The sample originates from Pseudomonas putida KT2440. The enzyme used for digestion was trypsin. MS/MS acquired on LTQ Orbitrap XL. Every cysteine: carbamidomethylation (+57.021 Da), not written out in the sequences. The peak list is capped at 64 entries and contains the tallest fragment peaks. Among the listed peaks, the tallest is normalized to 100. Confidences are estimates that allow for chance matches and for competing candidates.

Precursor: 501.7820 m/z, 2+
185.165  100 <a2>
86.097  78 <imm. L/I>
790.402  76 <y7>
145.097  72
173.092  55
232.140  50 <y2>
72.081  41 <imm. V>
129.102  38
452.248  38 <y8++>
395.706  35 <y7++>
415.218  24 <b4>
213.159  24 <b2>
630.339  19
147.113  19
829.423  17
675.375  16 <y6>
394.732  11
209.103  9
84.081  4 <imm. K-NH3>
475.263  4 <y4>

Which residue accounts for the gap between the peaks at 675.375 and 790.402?
A gap of 115.027 fits aspartate (D), residue mass 115.027.

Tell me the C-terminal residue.
R, arginine.

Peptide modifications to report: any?
Nope.

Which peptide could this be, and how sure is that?
VIDSLKDGR
Reliability: near certain, 99%

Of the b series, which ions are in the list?
b2 and b4.

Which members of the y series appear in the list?
y2, y4, y6, y7 and y8.

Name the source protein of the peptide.
ATP-dependent RNA helicase DeaD (deaD, Q88LR1), residues 287 to 295.

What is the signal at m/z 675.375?
m/z 675.375 represents y6, namely the last 6 residues (SLKDGR), charge 1+.